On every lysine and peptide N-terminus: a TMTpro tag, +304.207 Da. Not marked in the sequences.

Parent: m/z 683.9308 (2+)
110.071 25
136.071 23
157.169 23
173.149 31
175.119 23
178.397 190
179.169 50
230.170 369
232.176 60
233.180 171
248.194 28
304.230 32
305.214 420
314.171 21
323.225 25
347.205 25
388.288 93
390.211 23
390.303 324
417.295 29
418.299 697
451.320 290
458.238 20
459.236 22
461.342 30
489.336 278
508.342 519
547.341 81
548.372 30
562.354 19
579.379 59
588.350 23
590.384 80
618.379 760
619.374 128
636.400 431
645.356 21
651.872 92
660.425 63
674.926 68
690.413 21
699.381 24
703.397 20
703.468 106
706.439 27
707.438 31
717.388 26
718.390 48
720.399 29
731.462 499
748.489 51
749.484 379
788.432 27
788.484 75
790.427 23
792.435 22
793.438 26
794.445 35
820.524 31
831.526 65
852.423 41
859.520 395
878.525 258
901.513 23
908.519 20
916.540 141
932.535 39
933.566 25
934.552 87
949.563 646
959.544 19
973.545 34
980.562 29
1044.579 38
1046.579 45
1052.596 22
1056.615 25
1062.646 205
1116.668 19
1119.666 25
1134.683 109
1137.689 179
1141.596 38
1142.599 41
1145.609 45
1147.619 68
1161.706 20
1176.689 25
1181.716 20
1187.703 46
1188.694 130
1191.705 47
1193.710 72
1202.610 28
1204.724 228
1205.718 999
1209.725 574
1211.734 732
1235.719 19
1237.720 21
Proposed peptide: IAEIQGK
P(correct): 99%
PTMs: only the fixed ones
Calculated monoisotopic mass: 1365.8477 Da
Precursor error: -0.5 ppm
Protein match: Flavoprotein-like protein YCP4 (YCP4, P25349)
Protein positions: 185-191
Species: Saccharomyces cerevisiae
Observed mass: 1365.847 Da
Annotated peaks: whole tag (305.214) | AEI internal (314.171) | a1 (390.303) | b1 (418.299) | y1 (451.320) | a2 (461.342) | b2 (489.336) | y2 (508.342) | a3 (590.384) | b3 (618.379) | y3-NH3 (619.374) | y3 (636.400) | precursor-H2O++ (674.926) | a4 (703.468) | b4 (731.462) | y4 (749.484) | a5 (831.526) | b5 (859.520) | y5 (878.525) | b6 (916.540) | y6-NH3 (932.535) | y6 (949.563)

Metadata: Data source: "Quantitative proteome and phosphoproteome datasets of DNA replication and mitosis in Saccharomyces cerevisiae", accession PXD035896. This sample is of Saccharomyces cerevisiae origin. Recorded for this sample: strain: W303; material: cells; genotype: wild type; medium: YEPD (yeast extract, peptone, glucose); method: TMT isobaric labelling. Proteolysis was carried out with trypsin. Dissociation method: HCD.